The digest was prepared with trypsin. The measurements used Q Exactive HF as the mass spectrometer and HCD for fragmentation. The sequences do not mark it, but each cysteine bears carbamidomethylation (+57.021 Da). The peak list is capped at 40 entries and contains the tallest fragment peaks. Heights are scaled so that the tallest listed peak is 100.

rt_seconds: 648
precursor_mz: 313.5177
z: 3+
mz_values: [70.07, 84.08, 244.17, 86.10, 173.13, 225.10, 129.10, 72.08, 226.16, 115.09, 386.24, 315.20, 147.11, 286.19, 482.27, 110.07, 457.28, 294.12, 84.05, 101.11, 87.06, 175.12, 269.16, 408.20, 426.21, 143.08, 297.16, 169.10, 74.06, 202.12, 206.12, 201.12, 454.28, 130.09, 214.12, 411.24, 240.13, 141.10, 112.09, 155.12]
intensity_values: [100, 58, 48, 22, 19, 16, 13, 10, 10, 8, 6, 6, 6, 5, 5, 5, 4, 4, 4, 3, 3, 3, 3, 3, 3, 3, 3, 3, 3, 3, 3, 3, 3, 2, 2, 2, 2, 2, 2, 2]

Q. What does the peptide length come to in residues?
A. A total of 10 residues.

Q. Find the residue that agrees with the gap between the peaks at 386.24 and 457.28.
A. Subtraction gives 71.04, which matches the residue mass of alanine (A) (71.04).

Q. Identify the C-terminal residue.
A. It is lysine (K).

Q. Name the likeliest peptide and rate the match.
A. KNAPAAAPAK
Match confidence: 0.90
Also possible: KNAPAAAAPK, 0.10

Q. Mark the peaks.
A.
70.07	immonium P
74.06	y1(2+)
84.08	immonium K-NH3
87.06	immonium N
101.11	a1
129.10	y1-H2O
130.09	y1-NH3
147.11	y1
201.12	y2-NH3
206.12	b4(2+)
240.13	internal APA
286.19	a3
297.16	b3-NH3
315.20	y3
386.24	y4
411.24	b4
454.28	a5
457.28	y5
482.27	b5

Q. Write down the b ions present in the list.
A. b4 and b5.

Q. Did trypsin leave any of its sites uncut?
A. Count: 1. Location: after K1.